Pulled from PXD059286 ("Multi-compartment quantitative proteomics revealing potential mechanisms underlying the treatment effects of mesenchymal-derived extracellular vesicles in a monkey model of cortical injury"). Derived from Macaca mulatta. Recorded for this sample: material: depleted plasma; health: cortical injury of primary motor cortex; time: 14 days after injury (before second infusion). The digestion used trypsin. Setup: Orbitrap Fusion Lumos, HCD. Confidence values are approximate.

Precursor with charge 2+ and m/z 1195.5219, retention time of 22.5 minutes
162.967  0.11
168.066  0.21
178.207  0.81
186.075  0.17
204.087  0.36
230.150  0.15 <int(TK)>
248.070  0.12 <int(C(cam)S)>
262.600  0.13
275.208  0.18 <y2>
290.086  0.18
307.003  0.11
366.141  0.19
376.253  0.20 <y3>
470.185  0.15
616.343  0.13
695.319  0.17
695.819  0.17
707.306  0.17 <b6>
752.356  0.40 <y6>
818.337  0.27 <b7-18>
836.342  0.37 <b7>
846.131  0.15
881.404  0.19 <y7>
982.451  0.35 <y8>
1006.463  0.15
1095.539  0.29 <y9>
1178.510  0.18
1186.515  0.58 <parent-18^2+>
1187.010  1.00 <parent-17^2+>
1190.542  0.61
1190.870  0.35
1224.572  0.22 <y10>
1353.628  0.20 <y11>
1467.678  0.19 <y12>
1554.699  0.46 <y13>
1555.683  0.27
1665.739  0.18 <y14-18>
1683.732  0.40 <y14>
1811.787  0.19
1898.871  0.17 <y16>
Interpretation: ETTC(cam)SKESNEELTESC(cam)ETKK
Match probability: 99%
PTMs: carbamidomethylation on C4 and carbamidomethylation on C16; Mass error: +1.3 ppm; Bonds covered: 12 of 19; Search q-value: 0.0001; Protein: Cystatin kininogen-type domain-containing protein (KNG1, G7MK69); Protein positions: 325-344; Taxon: Macaca mulatta; Measured neutral mass: 2389.029 Da; Residues whose order the peaks leave open: E1-C4, S5-K6, S15-E17